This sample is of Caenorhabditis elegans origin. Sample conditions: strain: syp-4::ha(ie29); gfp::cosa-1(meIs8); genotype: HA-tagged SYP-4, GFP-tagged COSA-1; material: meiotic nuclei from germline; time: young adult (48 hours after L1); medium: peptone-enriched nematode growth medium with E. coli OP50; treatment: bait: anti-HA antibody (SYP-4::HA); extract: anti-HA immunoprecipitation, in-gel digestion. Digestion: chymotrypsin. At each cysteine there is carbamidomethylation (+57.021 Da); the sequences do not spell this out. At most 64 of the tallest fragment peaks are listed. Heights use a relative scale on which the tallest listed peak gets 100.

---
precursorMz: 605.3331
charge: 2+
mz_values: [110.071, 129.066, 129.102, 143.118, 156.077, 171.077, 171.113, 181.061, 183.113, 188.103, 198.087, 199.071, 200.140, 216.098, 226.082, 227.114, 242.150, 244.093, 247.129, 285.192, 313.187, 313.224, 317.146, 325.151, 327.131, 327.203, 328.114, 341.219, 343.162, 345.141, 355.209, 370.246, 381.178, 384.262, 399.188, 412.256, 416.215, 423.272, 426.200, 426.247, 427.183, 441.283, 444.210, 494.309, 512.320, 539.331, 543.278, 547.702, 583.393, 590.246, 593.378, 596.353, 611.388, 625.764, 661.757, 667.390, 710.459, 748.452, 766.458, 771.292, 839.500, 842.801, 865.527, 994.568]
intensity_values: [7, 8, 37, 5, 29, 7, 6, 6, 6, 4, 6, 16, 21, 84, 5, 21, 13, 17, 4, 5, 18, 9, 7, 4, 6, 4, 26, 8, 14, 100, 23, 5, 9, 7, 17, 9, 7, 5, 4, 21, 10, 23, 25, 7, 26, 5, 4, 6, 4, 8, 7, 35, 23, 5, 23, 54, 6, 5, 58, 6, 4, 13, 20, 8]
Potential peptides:
#1 TNEVVAGIAKAH (0.99)
Modifications: none
Explained intensity: 73%
Cleavages seen: 10 of 11
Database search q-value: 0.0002
From protein: NADP-dependent oxidoreductase domain-containing protein (CELE_Y39G8B.1, Q9NAI5)
Residues: 229-240
Protein's organism: Caenorhabditis elegans
Explained peaks: [(345.141, "b3+"), (216.098, "b2+"), (766.458, "y8+"), (667.390, "y7+"), (596.353, "y6+"), (156.077, "y1+"), (328.114, "b3-NH3+"), (444.210, "b4+"), (355.209, "y3+"), (200.140, "internal AK"), (227.114, "y2+"), (426.247, "y4+"), (865.527, "y9+"), (313.187, "internal AGIA"), (244.093, "internal NE"), (199.071, "b2-NH3+"), (343.162, "internal NEV"), (242.150, "internal AGI"), (427.183, "b4-NH3+"), (313.224, "internal IAK"), (129.066, "internal AG"), (341.219, "internal VAGI"), (994.568, "y10+"), (110.071, "H immonium"), (317.146, "a3+"), (384.262, "internal IAKA"), (416.215, "a4+"), (171.113, "internal VA"), (198.087, "b2-H2O+"), (327.131, "b3-H2O+"), (226.082, "internal NE-H2O"), (539.331, "y5+"), (370.246, "internal GIAK"), (143.118, "internal VA-CO"), (543.278, "b5+"), (325.151, "internal NEV-H2O"), (327.203, "internal VVAG"), (188.103, "a2+"), (426.200, "b4-H2O+")]